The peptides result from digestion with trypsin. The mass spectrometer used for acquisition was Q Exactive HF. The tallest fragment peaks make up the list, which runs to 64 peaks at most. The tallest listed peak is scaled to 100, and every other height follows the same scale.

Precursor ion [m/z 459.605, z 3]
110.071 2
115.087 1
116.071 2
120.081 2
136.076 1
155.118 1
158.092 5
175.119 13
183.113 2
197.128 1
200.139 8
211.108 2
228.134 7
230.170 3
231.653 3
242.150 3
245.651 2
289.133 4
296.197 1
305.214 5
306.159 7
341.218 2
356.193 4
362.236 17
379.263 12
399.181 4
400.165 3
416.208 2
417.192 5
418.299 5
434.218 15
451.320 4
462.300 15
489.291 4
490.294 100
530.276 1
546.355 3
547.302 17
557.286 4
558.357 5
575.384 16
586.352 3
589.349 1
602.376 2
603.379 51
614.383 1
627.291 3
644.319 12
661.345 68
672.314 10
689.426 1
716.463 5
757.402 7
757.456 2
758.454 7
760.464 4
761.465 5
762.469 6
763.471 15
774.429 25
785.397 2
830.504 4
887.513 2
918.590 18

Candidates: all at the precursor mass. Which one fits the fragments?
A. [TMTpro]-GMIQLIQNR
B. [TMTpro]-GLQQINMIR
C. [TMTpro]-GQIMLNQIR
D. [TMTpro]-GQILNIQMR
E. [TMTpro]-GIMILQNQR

Answer: D

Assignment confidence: 99%
Annotated peaks: 158.092: y1-17, 175.119: y1, 200.139: int(LN-28), 228.134: int(LN), 242.150: int(QI), 289.133: y2-17, 305.214: whole tag, 306.159: y2, 341.218: int(ILN), 356.193: int(NIQ), 362.236: b1, 416.208: y3-18, 417.192: y3-17, 434.218: y3, 462.300: a2, 490.294: b2, 530.276: y4-17, 547.302: y4, 575.384: a3, 586.352: b3-17, 603.379: b3, 644.319: y5-17, 661.345: y5, 716.463: b4, 757.402: y6-17, 774.429: y6, 830.504: b5, 887.513: y7